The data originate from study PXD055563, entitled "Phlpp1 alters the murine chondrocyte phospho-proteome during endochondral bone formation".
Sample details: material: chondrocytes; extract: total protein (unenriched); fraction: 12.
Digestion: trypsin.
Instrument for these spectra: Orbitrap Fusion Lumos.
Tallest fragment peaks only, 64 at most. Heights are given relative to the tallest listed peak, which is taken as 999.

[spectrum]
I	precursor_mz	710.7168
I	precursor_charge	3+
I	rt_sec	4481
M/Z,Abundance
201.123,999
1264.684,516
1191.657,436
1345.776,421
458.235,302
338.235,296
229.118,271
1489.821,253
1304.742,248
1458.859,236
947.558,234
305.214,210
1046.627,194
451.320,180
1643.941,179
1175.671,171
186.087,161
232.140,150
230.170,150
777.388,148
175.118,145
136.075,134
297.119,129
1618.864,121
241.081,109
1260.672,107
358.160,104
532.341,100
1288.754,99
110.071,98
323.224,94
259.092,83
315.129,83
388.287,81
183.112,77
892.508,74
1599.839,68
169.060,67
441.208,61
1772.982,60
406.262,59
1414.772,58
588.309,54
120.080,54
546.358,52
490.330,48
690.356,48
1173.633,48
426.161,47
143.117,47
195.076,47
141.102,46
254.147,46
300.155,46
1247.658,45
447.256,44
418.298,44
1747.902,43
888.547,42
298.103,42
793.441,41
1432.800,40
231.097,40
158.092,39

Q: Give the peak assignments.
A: 175.12 y1, 232.14 y2, 458.24 y4, 947.56 y6, 1046.63 y7, 1175.67 y8, 1288.75 y9, 1345.78 y10, 1458.86 y11, 1643.94 y13, 1772.98 y14, 229.12 b2, 358.16 b3, 158.09 y1-NH3, 441.21 y4-NH3, 201.12 a2, 186.09 internal-GQ, 231.10 internal-EE-CO, 241.08 internal-EE-H2O, 259.09 internal-EE, 297.12 internal-EGQ-H2O, 300.16 internal-GLE, 315.13 internal-EGQ, 490.33 internal-GK(tmtpro), 305.21 intact tag

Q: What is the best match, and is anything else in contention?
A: DLEEGQLGLEVGK(tmtpro)PEGR
Probability correct: 99%
Close rivals: nothing close

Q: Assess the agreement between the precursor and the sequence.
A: The theoretical value, m/z 710.7169, yields a relative error of -0.2 ppm.

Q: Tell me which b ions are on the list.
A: b2 and b3.